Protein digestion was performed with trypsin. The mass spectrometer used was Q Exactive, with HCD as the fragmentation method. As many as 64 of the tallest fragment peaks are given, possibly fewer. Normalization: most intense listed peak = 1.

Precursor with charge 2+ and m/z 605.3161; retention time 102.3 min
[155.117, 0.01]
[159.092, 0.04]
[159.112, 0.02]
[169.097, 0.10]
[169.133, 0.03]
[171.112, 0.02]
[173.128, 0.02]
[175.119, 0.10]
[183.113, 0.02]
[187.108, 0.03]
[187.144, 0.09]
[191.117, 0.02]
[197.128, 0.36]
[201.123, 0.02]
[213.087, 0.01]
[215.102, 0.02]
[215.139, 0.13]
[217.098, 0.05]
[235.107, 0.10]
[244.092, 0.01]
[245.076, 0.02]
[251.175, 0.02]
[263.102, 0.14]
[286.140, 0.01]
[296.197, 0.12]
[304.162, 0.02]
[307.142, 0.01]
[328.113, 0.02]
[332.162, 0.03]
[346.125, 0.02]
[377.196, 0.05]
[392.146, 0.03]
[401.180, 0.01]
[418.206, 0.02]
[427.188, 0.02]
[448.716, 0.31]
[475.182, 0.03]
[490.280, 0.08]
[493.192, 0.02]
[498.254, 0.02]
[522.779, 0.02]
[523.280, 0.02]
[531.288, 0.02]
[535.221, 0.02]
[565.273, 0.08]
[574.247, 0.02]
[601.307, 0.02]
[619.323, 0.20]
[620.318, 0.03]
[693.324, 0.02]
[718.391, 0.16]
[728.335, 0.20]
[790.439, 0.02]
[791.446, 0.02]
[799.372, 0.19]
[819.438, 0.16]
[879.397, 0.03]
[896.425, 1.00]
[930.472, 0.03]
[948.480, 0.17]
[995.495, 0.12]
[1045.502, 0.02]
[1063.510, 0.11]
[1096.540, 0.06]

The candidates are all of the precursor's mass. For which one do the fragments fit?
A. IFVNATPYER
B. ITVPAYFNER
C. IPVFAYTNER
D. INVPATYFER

Choose B, ITVPAYFNER.

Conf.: very strong, 99%
Ions assigned: y1 at 175.119 | y2 at 304.162 | y3 at 418.206 | y4 at 565.273 | y5 at 728.335 | y6 at 799.372 | y7 at 896.425 | y7²⁺ at 448.716 | y8 at 995.495 | y8²⁺ at 498.254 | y9 at 1096.540 | b2 at 215.139 | y3-NH3 at 401.180 | y7-NH3 at 879.397 | b2-H2O at 197.128 | b3-H2O at 296.197 | a2 at 187.144 | int(PA) at 169.097 | int(TV-CO) at 173.128 | int(TV-H2O) at 183.113 | int(TV) at 201.123 | int(AY) at 235.107 | int(NE) at 244.092 | int(PAY) at 332.162